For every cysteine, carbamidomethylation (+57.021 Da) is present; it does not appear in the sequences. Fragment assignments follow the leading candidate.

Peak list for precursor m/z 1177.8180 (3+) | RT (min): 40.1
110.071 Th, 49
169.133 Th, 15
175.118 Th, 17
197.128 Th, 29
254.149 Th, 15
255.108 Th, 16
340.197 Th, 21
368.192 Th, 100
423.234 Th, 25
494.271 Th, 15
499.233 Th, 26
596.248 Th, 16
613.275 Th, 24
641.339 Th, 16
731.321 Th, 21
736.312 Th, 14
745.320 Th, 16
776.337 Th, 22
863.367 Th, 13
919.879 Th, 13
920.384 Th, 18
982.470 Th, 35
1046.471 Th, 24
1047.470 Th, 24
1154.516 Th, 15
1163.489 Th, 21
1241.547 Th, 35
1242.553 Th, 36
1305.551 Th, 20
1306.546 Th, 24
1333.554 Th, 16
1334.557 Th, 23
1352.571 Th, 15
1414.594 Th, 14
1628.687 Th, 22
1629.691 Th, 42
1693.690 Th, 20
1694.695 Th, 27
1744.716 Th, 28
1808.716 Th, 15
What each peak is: {"immonium H": 110.07, "y12-64 M+1": 1242.55, "y9-64": 982.47, "y12-64": 1241.55, "b15-18": 1694.70, "y3": 423.23, "y9 M+1": 1047.47, "y9": 1046.47, "y12 M+1": 1306.55, "y12": 1305.55, "y1": 175.12, "y5": 641.34, "y11-64": 1154.52, "y4": 494.27}
Candidate: IGGNM[Oxidation]NYSHYSTHYANGGNGDSGDSGNM[Oxidation]FAFTR
Est. probability: 0.60
Alternative assignments: none of these (confidence 0.40)

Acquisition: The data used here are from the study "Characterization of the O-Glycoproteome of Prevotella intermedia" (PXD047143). Species of origin: Prevotella intermedia ATCC 25611 = DSM 20706. The proteins had been digested by trypsin. Note that the instrument was Orbitrap Fusion Lumos.